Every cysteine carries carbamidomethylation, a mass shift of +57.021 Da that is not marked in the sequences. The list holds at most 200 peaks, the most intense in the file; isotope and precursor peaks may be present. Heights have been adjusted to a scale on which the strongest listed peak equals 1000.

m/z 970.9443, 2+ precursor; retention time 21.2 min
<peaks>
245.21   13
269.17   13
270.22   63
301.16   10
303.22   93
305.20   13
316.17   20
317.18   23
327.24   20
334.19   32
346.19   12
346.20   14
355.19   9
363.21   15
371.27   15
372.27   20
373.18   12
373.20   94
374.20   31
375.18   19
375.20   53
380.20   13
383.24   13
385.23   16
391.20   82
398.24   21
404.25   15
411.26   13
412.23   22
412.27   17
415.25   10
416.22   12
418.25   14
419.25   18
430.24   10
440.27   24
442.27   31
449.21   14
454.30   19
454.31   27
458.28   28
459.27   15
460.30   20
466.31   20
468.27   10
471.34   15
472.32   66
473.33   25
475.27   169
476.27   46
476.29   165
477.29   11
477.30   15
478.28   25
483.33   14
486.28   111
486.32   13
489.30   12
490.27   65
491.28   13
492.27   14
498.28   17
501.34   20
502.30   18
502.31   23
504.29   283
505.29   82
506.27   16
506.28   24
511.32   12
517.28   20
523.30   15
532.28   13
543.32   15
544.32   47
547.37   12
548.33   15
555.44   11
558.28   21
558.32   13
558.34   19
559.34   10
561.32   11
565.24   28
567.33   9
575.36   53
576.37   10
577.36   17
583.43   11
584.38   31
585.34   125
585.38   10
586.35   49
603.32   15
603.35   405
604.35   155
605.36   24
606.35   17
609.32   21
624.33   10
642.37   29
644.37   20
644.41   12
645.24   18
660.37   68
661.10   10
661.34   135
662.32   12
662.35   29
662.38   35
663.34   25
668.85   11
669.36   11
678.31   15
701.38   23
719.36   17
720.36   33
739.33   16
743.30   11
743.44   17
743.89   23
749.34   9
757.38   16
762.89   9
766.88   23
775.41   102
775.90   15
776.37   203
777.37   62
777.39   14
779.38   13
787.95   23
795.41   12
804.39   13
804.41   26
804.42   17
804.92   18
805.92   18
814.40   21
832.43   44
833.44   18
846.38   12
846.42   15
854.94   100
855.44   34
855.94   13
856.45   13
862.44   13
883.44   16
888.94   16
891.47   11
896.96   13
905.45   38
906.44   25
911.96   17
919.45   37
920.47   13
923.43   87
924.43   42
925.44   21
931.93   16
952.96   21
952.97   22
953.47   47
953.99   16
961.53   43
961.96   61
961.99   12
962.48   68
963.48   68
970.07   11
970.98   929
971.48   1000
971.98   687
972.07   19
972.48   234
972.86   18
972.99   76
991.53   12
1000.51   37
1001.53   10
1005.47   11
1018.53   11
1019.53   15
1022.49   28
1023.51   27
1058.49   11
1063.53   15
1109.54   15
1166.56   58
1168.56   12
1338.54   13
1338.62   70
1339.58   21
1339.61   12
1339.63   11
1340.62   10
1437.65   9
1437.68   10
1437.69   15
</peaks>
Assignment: MTTGIVGDGSVFDWGDQR, probability 99%
PTMs: none
Formula: C83H125N23O29S
Monoisotopic mass: 1939.8734 Da
Intensity explained: 34%
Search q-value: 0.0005
From protein: Vacuolar protein sorting/targeting protein VPS10 (PEP1, P32319)
Neutral mass: 1939.874 Da
Specificity: one end was not made by the enzyme
Peaks accounted for:
| m/z | ion |
|---|---|
| 303.22 | y2 |
| 316.17 | b3-H2O |
| 334.19 | b3 |
| 363.21 | a4 |
| 373.20 | b4-H2O |
| 391.20 | b4 |
| 418.25 | y3 |
| 458.28 | y4-NH3 |
| 475.27 | y4 |
| 486.28 | b5-H2O |
| 504.29 | b5 |
| 505.29 | b5 isotope |
| 575.36 | a6 |
| 585.34 | b6-H2O |
| 603.35 | b6 |
| 604.35 | b6 isotope |
| 642.37 | b7-H2O |
| 660.37 | b7 |
| 661.34 | y5 |
| 662.32 | y5 isotope |
| 757.38 | b8-H2O |
| 775.41 | b8 |
| 776.37 | y6 |
| 777.37 | y6 isotope |
| 814.40 | b9-H2O |
| 832.43 | b9 |
| 833.44 | b9 isotope |
| 854.94 | y16^2 |
| 919.45 | b10 |
| 920.47 | b10 isotope |
| 923.43 | y7 |
| 924.43 | y7 isotope |
| 961.96 | prec-H2O^2 |
| 1000.51 | b11-H2O |
| 1001.53 | b11-H2O isotope |
| 1018.53 | b11 |
| 1022.49 | y8 |
| 1109.54 | y9 |
| 1166.56 | y10 |
| 1338.62 | y12 |
| 1339.58 | y12 isotope |
| 1437.69 | y13 |

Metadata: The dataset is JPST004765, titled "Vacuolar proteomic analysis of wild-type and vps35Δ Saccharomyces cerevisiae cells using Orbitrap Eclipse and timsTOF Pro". Species sampled: Saccharomyces cerevisiae. Proteolytic enzyme: trypsin. Fragment tolerance: 0.5 m/z.